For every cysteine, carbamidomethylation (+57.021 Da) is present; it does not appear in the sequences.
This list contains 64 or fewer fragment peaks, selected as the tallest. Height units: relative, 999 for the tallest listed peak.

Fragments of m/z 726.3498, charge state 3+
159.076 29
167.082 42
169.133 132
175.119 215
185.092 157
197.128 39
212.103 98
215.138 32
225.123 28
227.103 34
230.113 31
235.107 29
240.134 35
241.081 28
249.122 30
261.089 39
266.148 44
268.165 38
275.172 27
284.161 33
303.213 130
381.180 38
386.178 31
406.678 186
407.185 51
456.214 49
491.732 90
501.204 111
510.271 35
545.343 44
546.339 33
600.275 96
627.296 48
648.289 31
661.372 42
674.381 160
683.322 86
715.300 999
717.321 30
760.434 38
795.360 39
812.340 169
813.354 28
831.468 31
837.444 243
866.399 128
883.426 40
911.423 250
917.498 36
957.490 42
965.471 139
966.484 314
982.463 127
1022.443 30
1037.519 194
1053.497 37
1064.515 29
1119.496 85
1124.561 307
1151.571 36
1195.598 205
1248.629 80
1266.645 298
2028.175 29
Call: RNDDVDPVAASAEYELEKR [90%]
PTMs: none
Error: -5.5 ppm
Matched intensity: 74%
Backbone bonds with an ion: 15 of 18
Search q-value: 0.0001
Protein: Neurabin-1 (Ppp1r9a, H3BJD6)
Organism: Mus musculus
Observed mass: 2176.028 Da
Stretches of unproven order: R1-D3, L16-E17
Matched peaks: 159.076 internal AS; 169.133 internal PV-CO; 175.119 y1; 197.128 internal PV; 212.103 internal AAS-H2O; 230.113 internal AAS; 268.165 internal PVA; 303.213 y2; 386.178 b3; 406.678 b7++; 456.214 b8++; 491.732 b9++; 501.204 b4; 545.343 y4; 600.275 b5; 674.381 y5; 715.300 b6; 812.340 b7; 837.444 y6; 883.426 a8; 911.423 b8; 966.484 y7; 982.463 b9; 1037.519 y8; 1053.497 b10; 1124.561 y9; 1195.598 y10; 1248.629 y11-H2O; 1266.645 y11
Probable second peptide in the scan: TTPSVVAFTADGER, 2+, precursor 725.86. Ions: 795.360 y7; 866.399 y8; 965.471 y9; 1151.571 y11

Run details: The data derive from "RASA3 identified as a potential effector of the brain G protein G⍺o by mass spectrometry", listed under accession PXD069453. Sample from Mus musculus. Sample details: material: whole brain lysate immunoprecipitate; treatment: anti-Gαo IP, GTPγS; dose: 100 µM nucleotide; extract: gel plug in-gel tryptic digest. Cleavage enzyme: trypsin. Instrument = Q Exactive Plus; fragmentation = HCD.